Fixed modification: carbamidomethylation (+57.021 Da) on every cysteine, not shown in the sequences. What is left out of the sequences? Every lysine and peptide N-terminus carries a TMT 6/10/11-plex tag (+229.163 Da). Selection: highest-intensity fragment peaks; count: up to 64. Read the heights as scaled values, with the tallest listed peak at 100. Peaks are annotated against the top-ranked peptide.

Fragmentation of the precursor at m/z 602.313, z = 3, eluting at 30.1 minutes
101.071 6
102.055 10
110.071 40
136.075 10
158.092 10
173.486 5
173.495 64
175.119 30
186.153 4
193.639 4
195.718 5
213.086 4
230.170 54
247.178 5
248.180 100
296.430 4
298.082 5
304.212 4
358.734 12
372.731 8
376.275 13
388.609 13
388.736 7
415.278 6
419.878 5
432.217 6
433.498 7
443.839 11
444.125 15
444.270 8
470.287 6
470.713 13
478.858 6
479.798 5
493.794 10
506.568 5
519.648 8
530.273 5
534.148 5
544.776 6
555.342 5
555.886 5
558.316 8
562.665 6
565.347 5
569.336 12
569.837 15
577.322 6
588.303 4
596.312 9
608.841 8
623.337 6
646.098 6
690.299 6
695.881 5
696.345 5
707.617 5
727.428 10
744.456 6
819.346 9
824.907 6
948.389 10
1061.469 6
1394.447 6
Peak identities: {"y1": 175.119, "y3": 432.217, "y5": 690.299, "y6": 819.346, "y7": 948.389, "y8": 1061.469, "b1(2+)": 193.639, "b5": 744.456, "b5(2+)": 372.731, "b7(2+)": 493.794, "b8(2+)": 558.316, "y1-NH3": 158.092, "b3-NH3": 555.342, "b5-NH3": 727.428, "precursor-H2O(3+)": 596.312, "imm Q": 101.071, "imm E": 102.055, "whole tag": 230.170}
Best match: RVSTALEEEEQER (prob. 0.99)
Mods: only the fixed ones; Molecular formula: C71[13C]4H126N21[15N]O29; Theoretical neutral mass: 1803.9166 Da; Bond coverage: 7 of 12; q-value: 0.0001; Precursor neutral mass: 1803.917 Da; Residues whose order the peaks leave open: V2-A5, Q11-E12

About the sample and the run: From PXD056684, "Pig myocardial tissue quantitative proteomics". Organism of origin: Sus scrofa domesticus. Sample conditions: strain: Large White; material: myocardial tissue. The sample was digested using trypsin. These are HCD spectra acquired on Orbitrap Fusion.